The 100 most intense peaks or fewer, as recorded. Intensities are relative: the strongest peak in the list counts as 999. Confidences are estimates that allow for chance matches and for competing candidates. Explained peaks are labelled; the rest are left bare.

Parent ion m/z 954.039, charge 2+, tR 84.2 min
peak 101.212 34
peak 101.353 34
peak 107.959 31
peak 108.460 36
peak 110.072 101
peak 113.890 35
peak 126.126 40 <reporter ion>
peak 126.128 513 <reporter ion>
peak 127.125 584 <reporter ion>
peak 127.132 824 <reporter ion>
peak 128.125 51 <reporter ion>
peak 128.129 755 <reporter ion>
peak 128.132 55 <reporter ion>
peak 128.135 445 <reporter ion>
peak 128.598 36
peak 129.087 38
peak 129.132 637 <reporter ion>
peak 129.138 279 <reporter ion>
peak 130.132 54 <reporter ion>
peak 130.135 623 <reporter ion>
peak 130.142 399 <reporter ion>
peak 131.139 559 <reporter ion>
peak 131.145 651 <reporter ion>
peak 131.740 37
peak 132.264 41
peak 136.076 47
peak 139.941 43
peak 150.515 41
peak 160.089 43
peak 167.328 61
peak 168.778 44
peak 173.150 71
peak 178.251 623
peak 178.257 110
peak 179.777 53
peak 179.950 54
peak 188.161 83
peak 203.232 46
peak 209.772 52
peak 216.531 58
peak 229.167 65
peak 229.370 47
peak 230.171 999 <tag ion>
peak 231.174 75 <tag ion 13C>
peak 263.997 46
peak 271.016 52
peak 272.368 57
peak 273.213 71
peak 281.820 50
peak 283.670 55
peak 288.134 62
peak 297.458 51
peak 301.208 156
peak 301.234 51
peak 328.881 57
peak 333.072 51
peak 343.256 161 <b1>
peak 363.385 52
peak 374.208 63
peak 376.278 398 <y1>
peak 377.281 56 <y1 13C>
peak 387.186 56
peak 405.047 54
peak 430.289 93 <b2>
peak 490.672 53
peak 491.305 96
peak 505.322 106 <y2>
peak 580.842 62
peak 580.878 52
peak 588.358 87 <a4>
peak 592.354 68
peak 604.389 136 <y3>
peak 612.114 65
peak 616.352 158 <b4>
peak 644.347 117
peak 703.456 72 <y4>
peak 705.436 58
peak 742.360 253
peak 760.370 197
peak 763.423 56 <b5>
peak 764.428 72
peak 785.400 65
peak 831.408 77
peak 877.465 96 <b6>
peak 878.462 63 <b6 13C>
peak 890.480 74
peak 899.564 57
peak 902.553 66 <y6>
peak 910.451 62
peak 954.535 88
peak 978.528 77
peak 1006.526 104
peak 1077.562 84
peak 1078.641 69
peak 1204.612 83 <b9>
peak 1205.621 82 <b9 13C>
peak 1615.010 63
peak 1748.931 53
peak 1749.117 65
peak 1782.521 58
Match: [+229.1629]-LSGEFNQAQVVEK[+229.1629], confident
PTMs: a TMT 6/10/11-plex tag on the N-terminus and a TMT 6/10/11-plex tag on K13
Theoretical neutral mass: 1906.0566 Da
Matched intensity: 65%
Cleavages seen: 10 of 12
Residues the ladder does not order: G3-E4, A8-Q9

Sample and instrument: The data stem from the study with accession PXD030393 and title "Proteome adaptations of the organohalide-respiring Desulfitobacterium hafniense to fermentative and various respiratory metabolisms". The sample comes from Desulfitobacterium hafniense DCB-2. Experimental condition: strain: DCB-2; material: cells; extract: OFF-Gel peptide fraction; fraction: 01. Peptides were produced with trypsin as the protease. The peptide ions were fragmented by HCD; the mass spectrometer was Orbitrap Fusion Lumos.